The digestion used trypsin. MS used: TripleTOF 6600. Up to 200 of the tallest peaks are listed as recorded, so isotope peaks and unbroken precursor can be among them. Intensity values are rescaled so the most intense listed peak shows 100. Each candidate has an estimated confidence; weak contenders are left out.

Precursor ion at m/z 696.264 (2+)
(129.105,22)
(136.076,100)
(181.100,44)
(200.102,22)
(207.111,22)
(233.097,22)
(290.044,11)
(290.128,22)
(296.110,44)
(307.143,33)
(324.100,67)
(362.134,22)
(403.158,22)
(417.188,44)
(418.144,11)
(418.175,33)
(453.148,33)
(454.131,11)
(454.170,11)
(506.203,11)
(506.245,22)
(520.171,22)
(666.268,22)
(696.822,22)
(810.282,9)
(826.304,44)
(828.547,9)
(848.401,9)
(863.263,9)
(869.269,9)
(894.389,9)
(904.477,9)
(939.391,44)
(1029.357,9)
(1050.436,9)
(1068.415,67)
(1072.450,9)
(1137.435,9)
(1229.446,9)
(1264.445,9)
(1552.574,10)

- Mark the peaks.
  307.143 (y2 +C(+57.02)K), 506.245 (y4 +AQ), 666.268 (y5 +C(+57.02)), 826.304 (y6 +C(+57.02)), 939.391 (y7 +I), 1068.415 (y8 +E), 324.100 (b2 +YC(+57.02)), 453.148 (b3 +E), 418.175 (y3-NH3), 1050.436 (y8-H2O), 296.110 (a2), 200.102 (int. AQ), 136.076 (Y immonium)

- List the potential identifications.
  YC(+57.02)EIC(+57.02)C(+57.02)AQC(+57.02)K (confidence 0.99)

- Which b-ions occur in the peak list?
  b2 and b3.